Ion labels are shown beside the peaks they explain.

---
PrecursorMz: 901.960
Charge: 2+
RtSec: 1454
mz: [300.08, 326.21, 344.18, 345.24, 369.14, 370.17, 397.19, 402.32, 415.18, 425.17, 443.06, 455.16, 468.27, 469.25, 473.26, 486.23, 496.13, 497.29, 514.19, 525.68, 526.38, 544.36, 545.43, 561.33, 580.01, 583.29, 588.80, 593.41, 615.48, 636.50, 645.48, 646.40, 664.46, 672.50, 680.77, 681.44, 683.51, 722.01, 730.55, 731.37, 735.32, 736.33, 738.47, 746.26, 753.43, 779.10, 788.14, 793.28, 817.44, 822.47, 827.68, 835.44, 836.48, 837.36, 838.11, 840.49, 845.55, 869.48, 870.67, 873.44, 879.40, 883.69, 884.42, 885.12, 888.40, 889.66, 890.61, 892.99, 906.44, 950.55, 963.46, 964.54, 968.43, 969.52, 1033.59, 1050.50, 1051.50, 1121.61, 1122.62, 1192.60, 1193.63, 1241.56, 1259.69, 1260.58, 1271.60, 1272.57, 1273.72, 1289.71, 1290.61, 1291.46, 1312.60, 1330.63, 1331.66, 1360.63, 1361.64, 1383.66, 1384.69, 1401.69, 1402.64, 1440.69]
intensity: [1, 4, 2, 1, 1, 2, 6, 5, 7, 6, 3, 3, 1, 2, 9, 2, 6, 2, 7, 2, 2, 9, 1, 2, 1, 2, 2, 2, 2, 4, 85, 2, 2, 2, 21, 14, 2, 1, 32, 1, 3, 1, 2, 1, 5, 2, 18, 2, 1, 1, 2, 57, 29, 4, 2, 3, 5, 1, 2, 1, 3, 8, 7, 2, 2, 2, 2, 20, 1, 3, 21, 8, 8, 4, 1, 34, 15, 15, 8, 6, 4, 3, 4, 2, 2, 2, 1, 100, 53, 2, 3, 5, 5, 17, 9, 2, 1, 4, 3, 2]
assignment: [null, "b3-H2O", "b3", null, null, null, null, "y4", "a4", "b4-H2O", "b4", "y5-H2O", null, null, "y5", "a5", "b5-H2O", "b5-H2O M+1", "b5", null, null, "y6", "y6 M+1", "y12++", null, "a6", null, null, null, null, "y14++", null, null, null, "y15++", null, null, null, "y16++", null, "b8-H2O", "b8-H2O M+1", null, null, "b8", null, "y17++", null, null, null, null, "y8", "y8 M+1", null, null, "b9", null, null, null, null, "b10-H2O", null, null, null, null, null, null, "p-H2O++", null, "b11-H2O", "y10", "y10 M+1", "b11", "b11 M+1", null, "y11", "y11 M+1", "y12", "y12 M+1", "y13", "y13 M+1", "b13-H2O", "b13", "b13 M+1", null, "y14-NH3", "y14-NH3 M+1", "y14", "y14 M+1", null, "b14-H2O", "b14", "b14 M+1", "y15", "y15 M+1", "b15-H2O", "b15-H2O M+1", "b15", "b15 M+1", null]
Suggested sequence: EVDVAPAASGAPH[+57.0215]AAGGRL
Est. probability: 70%

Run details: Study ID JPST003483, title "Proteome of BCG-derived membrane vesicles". The sample derives from Mycobacterium tuberculosis variant bovis BCG. Experimental condition: strain: BCG; material: membrane vesicles; extract: SDS-PAGE in-gel tryptic digest. Cleavage enzyme: trypsin. Tandem mass spectra were obtained on LTQ Orbitrap Velos Pro. Fragment m/z values are accurate only to about 0.5.